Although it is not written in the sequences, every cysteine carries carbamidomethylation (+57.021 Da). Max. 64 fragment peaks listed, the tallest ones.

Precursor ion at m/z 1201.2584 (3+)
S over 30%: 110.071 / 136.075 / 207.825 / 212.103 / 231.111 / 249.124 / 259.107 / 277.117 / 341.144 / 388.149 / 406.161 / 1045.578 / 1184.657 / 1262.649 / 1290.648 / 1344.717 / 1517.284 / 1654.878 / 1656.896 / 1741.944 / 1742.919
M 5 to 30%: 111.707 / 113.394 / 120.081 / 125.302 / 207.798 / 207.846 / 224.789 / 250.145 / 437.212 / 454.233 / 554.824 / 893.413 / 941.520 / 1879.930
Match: EFEYPNEIGPGVYDIHSPNVPSVEW[+31.9898]IEALLR 35%; else other 65%
Assignments: {"110.071": "immonium H", "120.081": "immonium F", "136.075": "immonium Y", "212.103": "internal PN", "249.124": "a2", "259.107": "b2-H2O", "277.117": "b2", "341.144": "internal PNE", "388.149": "b3-H2O", "406.161": "b3", "1290.648": "y23++", "1344.717": "y11", "1517.284": "y27++", "1654.878": "y14"}

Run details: Peptides were produced with trypsin as the protease. These are HCD spectra acquired on Q Exactive.